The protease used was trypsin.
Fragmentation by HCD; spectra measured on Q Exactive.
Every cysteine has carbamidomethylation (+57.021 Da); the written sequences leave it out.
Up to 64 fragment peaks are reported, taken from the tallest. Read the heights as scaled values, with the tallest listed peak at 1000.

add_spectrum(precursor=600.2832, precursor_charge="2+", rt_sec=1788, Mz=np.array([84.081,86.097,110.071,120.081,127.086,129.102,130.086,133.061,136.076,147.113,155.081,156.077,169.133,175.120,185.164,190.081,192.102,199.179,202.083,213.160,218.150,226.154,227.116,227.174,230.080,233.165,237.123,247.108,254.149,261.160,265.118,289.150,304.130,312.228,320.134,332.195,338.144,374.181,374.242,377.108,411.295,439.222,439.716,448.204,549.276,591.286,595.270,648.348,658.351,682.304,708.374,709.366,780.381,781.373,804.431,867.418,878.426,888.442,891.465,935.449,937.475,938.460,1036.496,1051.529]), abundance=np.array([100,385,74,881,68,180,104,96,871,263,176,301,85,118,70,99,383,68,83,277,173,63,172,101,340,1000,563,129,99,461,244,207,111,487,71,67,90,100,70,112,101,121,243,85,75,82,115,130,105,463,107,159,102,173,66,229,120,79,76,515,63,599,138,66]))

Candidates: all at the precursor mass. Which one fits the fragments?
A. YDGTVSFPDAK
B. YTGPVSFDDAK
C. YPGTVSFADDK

B. The number of matched b and y ions is 4 for A, 11 for B and 6 for C.

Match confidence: firm
Peaks accounted for:
84.081: Imm-K-17
120.081: Imm-F
129.102: y1-18
130.086: y1-17
136.076: Imm-Y
147.113: y1
218.150: y2
237.123: a2
247.108: b2-18
254.149: GPV internal
265.118: b2
304.130: b3-18
439.716: y8^2+
448.204: y4
595.270: y5
682.304: y6
781.373: y7
878.426: y8
935.449: y9
1036.496: y10